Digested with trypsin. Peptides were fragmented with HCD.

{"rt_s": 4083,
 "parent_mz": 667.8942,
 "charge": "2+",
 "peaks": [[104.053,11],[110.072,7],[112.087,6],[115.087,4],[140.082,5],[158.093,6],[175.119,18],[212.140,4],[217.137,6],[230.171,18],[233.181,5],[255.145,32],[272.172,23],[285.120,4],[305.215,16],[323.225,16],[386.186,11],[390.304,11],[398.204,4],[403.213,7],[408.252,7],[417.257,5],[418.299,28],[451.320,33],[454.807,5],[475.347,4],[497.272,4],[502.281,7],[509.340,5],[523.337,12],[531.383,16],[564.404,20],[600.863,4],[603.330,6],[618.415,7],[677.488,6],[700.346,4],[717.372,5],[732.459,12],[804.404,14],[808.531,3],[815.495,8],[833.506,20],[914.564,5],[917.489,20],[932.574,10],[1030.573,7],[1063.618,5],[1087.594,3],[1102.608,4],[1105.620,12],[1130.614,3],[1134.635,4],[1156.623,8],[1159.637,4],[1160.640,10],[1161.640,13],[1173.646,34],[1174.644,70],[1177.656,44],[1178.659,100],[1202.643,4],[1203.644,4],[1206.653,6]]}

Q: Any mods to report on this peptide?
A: Yes, this peptide has a TMTpro tag on the N-terminus.

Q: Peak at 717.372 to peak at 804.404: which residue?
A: For a gap of 87.032, the match is serine (S), with residue mass 87.032.

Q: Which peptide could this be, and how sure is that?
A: (+304.21)-LLSNTVMPR - confident, 99%

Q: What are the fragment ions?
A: imm. M 104.053, imm. R-NH3 112.087, y1-NH3 158.093, y1 175.119, y2-NH3 255.145, y2 272.172, tag ion 305.215, y3-NH3 386.186, a1 390.304, y3 403.213, b1 418.299, y4 502.281, b2 531.383, y5 603.330, b3 618.415, y6-NH3 700.346, y6 717.372, b4 732.459, y7 804.404, b5-H2O 815.495, b5 833.506, b6-H2O 914.564, y8 917.489, b6 932.574, b7 1063.618

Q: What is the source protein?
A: Catenin alpha-1 (CTNNA1, P35221, Homo sapiens), residues 578 to 586.

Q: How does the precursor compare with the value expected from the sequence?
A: The calculated m/z comes out at 667.8929, for an error of +1.9 ppm.

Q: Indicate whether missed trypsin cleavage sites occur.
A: The peptide contains none.